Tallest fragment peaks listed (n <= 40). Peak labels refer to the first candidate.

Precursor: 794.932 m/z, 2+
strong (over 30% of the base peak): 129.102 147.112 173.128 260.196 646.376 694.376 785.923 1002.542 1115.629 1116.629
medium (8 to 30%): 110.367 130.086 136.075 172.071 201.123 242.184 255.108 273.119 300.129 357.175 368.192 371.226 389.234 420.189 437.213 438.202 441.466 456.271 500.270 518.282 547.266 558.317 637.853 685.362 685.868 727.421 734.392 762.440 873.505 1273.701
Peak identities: 147.11 y1 | 260.20 y2 | 389.23 y3 | 518.28 y4 | 646.38 y5 | 873.51 y7 | 1002.54 y8 | 1115.63 y9 | 558.32 y9++ | 1273.70 y11 | 694.38 y12++ | 201.12 b2 | 129.10 y1-H2O | 130.09 y1-NH3 | 242.18 y2-H2O | 371.23 y3-H2O | 500.27 y4-H2O | 685.36 y12-H2O++ | 685.87 y12-NH3++ | 173.13 a2 | 785.92 prec-NH3++ | 172.07 int(NG) | 255.11 int(NGT-H2O) | 273.12 int(NGT) | 357.18 int(IEN) | 1116.63 y9 isotope
Assignment: SLNGTIENLKEELK at M+1
Confidence in the match: 0.90
Mods: none
Monoisotopic mass: 1586.8516 Da
Intensity explained: 80%
Bonds covered: 10 of 13
Neutral mass: 1587.849 Da (M+1 peak)
Residues the ladder does not order: S1-L2, G4-T5, N8-L9

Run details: Source organism: Homo sapiens. The protease here was trypsin. Note that fragmentation was by HCD.